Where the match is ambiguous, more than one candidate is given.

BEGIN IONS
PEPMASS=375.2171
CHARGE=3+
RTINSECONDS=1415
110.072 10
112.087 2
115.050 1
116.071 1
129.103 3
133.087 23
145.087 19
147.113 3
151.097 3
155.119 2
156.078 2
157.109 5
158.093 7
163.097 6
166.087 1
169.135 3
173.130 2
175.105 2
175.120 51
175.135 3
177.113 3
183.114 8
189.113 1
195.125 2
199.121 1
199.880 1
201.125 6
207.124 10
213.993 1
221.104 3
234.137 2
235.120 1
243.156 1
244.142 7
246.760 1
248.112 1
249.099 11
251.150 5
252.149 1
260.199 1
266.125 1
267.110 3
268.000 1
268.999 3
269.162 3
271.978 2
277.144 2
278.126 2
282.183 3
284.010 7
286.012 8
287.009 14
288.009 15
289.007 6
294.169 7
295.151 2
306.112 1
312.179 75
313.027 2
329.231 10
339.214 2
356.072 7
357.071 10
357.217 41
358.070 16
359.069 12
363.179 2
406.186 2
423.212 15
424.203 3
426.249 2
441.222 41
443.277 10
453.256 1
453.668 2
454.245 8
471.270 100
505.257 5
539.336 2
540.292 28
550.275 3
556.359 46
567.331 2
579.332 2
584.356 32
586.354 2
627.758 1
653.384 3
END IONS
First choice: RSINIVEHR
Probability correct: 99%
Modified residues: none
Elemental formula: C47H82N18O14
Theoretical neutral mass: 1122.6258 Da
Precursor mass error: +3.3 ppm
Explained intensity: 62%
Bond coverage: 6 of 8
Source protein: Transcription elongation factor, mitochondrial (TEFM, Q96QE5)
Residues: 95-103
Observed mass: 1122.629 Da
Peak labels:
110.07  imm. H
112.09  imm. R-NH3
157.11  y1-H2O
158.09  y1-NH3
173.13  internal-SI-CO
175.12  y1
183.11  internal-SI-H2O
201.13  internal-SI
244.14  b2
249.10  internal-EH-H2O
267.11  internal-EH
294.17  y2-H2O
295.15  y2-NH3
312.18  y2
329.23  a3
339.21  b3-H2O
423.21  y3-H2O
441.22  y3
443.28  a4
453.26  b4-H2O
454.25  b4-NH3
471.27  b4
540.29  y4
556.36  a5
567.33  b5-NH3
584.36  b5

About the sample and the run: Sample species: Homo sapiens. Proteins were cut into peptides with trypsin. Fragmented by HCD.